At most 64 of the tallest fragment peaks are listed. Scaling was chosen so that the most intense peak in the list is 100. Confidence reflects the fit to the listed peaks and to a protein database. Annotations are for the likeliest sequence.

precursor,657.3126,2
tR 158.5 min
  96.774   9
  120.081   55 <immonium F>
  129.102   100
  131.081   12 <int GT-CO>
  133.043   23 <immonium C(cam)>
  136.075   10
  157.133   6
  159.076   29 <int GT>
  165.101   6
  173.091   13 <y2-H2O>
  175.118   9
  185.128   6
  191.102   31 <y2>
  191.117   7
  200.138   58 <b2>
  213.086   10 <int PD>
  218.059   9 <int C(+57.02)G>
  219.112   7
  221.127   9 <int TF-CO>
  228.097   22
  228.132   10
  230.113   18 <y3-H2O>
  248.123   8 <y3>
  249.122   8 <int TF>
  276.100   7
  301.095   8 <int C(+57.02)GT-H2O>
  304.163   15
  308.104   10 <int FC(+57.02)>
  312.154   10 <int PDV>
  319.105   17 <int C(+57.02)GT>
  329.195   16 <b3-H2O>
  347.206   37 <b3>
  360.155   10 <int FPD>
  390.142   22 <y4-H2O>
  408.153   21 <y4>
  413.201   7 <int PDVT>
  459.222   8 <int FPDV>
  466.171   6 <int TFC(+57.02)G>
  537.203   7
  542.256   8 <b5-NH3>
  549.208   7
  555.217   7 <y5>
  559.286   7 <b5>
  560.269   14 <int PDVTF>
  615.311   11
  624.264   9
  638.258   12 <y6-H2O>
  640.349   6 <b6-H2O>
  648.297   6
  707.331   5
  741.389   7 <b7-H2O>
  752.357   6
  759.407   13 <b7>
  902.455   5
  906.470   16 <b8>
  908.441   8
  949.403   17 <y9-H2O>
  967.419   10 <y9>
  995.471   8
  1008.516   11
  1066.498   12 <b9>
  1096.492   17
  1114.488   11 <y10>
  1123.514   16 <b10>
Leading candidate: AKFPDVTFC(+57.02)GTA
Estimated probability: 99%
Mods: carbamidomethylation on C9
Calculated mass: 1312.6122 Da
Precursor error: -1.2 ppm
Bonds covered: 7 of 11
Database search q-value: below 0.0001

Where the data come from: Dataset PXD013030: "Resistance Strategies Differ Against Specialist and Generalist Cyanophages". Sample details: organism: Synechococcus; treatment: cyanophage infection. For digestion, trypsin was used. Note that the data were acquired on Q Exactive with HCD fragmentation.